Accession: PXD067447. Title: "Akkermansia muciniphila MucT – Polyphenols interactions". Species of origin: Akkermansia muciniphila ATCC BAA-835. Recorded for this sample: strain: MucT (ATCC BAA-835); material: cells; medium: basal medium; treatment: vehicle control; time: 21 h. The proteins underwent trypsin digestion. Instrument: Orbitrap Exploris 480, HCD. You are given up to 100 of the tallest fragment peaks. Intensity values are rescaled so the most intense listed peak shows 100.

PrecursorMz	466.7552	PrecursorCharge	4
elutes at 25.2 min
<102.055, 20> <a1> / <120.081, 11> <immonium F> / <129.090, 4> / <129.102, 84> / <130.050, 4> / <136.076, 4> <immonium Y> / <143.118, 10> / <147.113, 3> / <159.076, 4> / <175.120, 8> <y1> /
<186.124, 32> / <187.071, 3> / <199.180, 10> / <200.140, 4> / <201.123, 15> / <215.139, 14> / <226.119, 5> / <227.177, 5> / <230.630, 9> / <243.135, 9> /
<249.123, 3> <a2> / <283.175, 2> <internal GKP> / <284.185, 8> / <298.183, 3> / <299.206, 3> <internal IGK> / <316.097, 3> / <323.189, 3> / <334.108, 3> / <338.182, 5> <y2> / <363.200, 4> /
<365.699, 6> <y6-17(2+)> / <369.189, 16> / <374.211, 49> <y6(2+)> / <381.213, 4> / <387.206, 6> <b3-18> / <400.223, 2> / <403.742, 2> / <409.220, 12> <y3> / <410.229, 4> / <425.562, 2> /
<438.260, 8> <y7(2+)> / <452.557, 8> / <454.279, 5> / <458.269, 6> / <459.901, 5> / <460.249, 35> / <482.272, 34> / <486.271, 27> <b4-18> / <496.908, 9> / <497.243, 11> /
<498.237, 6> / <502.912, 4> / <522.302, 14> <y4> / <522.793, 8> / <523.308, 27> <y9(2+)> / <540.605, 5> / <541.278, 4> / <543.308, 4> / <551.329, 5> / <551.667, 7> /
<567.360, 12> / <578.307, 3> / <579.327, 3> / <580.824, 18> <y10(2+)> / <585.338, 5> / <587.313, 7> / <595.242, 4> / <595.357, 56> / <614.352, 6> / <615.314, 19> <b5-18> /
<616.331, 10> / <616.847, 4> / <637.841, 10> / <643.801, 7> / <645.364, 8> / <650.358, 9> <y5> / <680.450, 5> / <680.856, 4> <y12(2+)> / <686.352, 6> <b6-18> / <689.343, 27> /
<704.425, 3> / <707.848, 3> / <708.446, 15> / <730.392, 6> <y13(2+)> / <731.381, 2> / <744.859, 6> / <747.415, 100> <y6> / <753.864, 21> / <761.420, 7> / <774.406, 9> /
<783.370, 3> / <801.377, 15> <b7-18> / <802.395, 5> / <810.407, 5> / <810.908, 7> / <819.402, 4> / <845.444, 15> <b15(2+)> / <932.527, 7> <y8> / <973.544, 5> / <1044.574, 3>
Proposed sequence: EFKVEADIGKPQIAYR
ID confidence: 0.99
Competing matches: -
Modified residues: none; Organism: Akkermansia muciniphila; Measured neutral mass: 1862.992 Da; Order not shown by the fragments: E1-K3, E5-A6
Probable co-eluting peptide: PRDIIILECTEAKAEGKPTSR, 5+, precursor 466.25. Ions: 363.200 [y3] | 369.189 [b3] | 460.249 [y4] | 482.272 [b4] | 595.357 [b5] | 645.364 [y6] | 774.406 [y7] | 973.544 [y9] | 1044.574 [y10]